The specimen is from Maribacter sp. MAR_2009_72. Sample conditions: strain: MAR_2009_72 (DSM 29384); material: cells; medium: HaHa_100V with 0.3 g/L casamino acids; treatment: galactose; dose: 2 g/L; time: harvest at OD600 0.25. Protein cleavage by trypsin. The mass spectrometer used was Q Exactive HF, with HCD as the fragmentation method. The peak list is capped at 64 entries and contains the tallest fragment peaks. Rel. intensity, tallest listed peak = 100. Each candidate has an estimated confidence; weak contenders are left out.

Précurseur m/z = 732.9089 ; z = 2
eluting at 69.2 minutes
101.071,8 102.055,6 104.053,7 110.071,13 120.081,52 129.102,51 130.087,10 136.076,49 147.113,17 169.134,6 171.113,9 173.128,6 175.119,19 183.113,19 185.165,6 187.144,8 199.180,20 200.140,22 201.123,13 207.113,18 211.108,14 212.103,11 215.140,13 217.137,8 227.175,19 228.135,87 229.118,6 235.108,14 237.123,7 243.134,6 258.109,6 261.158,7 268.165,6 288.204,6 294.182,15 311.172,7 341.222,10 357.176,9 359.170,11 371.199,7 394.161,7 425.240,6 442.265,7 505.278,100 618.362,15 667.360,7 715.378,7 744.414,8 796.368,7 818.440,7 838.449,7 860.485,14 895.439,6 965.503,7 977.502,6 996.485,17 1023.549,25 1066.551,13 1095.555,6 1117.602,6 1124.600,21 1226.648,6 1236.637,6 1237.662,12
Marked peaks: 102.055: imm. E, 120.081: imm. F, 129.102: y1-H2O, 130.087: y1-NH3, 136.076: imm. Y, 147.113: y1, 187.144: internal IT-CO, 199.180: internal LL-CO, 200.140: a2, 211.108: b2-NH3, 212.103: internal PN, 215.140: internal IT, 227.175: internal LL, 228.135: b2, 243.134: internal EL, 294.182: y2, 341.222: b3, 359.170: internal PNF, 394.161: internal TYE, 425.240: b4-NH3, 442.265: b4, 505.278: y4, 618.362: y5, 667.360: y11-H2O++, 860.485: y7, 1023.549: y8, 1124.600: y9
Possible peptides: {"LNITYELLPNFK": 0.99}
PTMs: none; Monoisotopic mass: 1463.8024 Da; Error: +0.6 ppm; Bond coverage: 8 of 11; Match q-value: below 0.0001; Order not shown by the fragments: L1-N2, E6-L7, P9-N10